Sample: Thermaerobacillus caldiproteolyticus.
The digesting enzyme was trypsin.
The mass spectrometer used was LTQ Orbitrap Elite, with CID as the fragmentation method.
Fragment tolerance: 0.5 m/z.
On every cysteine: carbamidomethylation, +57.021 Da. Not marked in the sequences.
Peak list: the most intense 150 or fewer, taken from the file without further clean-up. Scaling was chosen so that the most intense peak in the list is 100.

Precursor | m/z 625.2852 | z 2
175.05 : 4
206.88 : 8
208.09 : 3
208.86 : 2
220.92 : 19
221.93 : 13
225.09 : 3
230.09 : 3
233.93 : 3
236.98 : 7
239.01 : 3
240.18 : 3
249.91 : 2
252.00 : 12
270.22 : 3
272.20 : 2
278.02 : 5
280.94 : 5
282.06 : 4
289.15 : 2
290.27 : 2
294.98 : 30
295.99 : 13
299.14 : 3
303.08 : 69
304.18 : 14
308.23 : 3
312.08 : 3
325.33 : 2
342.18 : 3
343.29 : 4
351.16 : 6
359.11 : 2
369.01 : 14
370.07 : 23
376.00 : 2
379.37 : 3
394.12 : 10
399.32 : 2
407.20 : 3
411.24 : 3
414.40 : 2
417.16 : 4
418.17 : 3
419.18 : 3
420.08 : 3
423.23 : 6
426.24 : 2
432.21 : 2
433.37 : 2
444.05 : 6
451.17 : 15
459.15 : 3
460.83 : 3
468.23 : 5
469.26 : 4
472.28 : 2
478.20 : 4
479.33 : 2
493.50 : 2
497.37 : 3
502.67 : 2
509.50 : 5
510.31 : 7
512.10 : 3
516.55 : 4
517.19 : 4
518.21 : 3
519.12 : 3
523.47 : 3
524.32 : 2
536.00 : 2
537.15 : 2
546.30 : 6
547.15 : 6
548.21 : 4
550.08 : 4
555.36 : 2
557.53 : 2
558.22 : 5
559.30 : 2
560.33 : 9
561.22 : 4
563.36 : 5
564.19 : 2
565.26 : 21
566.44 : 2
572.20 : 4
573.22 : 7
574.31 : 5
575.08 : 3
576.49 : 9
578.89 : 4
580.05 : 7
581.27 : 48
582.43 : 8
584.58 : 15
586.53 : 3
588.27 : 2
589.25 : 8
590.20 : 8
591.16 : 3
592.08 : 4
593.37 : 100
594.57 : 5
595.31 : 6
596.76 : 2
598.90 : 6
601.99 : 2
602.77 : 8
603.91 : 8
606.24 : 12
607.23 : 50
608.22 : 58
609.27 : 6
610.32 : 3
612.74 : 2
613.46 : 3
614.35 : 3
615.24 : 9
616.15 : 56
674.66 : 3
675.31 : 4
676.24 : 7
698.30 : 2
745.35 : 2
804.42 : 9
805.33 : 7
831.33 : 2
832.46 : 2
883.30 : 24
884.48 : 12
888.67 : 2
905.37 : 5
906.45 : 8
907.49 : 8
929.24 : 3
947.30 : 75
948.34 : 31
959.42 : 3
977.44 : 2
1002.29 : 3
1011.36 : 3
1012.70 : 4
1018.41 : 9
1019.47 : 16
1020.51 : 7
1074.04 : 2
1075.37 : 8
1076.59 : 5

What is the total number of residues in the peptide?
The peptide has 9 residues.

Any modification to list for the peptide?
Yes. Reportable: oxidation on M4.

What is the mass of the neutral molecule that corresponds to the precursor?
1248.556 Da, i.e. (m/z − 1.00728) × 2.

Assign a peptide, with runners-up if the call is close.
YYSM[+15.9949]DRDKR (strong, 95%)

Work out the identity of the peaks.
| m/z | ion |
|---|---|
| 947.30 | b7 |
| 303.08 | y2 |
| 616.15 | prec-H2O++ |
| 948.34 | b7 M+1 |
| 906.45 | y7-NH3 |
| 1075.37 | b8 |
| 676.24 | b5 |
| 175.05 | y1 |
| 299.14 | a2 |

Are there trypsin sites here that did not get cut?
Yes, 2: after R6 and K8.